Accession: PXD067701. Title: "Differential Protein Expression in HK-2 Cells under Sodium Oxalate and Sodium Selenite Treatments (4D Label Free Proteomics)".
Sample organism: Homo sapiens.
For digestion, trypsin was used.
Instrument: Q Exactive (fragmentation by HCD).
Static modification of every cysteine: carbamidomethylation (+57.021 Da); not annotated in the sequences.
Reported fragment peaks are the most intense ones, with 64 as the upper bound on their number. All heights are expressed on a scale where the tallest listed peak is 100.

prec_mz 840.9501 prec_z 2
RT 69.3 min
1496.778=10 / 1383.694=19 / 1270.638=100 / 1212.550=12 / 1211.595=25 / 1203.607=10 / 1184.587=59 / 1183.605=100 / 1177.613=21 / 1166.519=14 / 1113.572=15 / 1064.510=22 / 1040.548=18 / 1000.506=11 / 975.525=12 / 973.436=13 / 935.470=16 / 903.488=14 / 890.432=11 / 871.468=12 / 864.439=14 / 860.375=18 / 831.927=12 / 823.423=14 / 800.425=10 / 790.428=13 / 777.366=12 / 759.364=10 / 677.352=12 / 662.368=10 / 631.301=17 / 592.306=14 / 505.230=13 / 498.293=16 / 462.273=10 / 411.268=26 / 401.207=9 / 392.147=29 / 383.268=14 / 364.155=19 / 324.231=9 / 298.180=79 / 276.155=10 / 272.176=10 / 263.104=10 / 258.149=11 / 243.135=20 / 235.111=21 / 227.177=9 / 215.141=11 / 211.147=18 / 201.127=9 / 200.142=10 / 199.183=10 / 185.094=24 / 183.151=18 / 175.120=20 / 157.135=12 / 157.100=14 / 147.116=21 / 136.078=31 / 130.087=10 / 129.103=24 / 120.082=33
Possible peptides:
- SPLISPLLNDQACPR: confident
Backbone bonds with an ion: 9 of 14; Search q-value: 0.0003; Protein match: FERM, ARHGEF and pleckstrin domain-containing protein 1 (FARP1, Q9Y4F1); Residues: 510-524; Protein's organism: Homo sapiens; Precursor neutral mass: 1679.886 Da; Order not fixed by the main ion series: S1-P2, P6-L7, N9-D10, Q11-C13
Annotated peaks:
1496.778=10 y13 / 1383.694=19 y12 / 1270.638=100 y11 / 1212.550=12 none / 1211.595=25 none / 1203.607=10 none / 1184.587=59 none / 1183.605=100 y10 / 1177.613=21 none / 1166.519=14 none / 1113.572=15 none / 1064.510=22 none / 1040.548=18 none / 1000.506=11 none / 975.525=12 none / 973.436=13 y8 / 935.470=16 none / 903.488=14 none / 890.432=11 none / 871.468=12 none / 864.439=14 none / 860.375=18 y7 / 831.927=12 prec-H2O(2+) / 823.423=14 none / 800.425=10 none / 790.428=13 none / 777.366=12 none / 759.364=10 none / 677.352=12 none / 662.368=10 none / 631.301=17 y5 / 592.306=14 y10(2+) / 505.230=13 none / 498.293=16 b5 / 462.273=10 none / 411.268=26 b4 / 401.207=9 none / 392.147=29 none / 383.268=14 a4 / 364.155=19 none / 324.231=9 internal-PLI / 298.180=79 b3 / 276.155=10 none / 272.176=10 y2 / 263.104=10 none / 258.149=11 none / 243.135=20 none / 235.111=21 none / 227.177=9 none / 215.141=11 none / 211.147=18 none / 201.127=9 none / 200.142=10 none / 199.183=10 none / 185.094=24 b2 / 183.151=18 none / 175.120=20 y1 / 157.135=12 none / 157.100=14 a2 / 147.116=21 none / 136.078=31 none / 130.087=10 none / 129.103=24 none / 120.082=33 none